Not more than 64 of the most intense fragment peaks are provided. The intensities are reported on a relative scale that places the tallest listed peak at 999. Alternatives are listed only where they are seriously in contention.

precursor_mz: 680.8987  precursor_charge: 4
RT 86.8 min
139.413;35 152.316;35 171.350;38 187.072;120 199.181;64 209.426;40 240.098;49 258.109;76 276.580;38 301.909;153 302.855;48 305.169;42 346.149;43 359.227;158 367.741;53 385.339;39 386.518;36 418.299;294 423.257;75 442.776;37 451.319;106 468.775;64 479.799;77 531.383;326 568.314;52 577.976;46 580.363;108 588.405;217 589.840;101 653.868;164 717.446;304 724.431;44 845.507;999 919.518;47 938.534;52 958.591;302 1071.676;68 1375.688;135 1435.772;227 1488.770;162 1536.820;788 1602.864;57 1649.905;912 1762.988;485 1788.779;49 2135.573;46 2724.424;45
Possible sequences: {"[TMTpro]-LLGEQIILTEQLEAEREK[TMTpro]": "99%"}
Molecular formula: C108[13C]14H208N26[15N]4O38
Calculated mass: 2719.5617 Da
Precursor mass error: +1.5 ppm
Explained intensity: 78%
Bonds covered: 14 of 17
Residues whose order the peaks leave open: L12-E13, A14-R16
Interpreted peaks: b5 (845.51) | y11 (1649.91) | y10 (1536.82) | y12 (1762.99) | b2 (531.38) | b4 (717.45) | b6 (958.59) | b1 (418.30) | y9 (1435.77) | b3 (588.41) | y8 2+ (653.87) | GE internal (187.07) | y2 (580.36) | y1 (451.32) | y7 2+ (589.84) | EQ internal (258.11) | b7 (1071.68) | y5 2+ (468.78) | y13 2+ (938.53) | EQ-H2O internal (240.10) | y5-NH3 (919.52)

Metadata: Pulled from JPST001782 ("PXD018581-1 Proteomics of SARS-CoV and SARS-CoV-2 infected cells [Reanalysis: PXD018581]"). Experimental condition: organism: Homo sapiens; strain: H1299; material: cells. The proteins underwent trypsin digestion. Acquisition instrument: Q Exactive HF-X.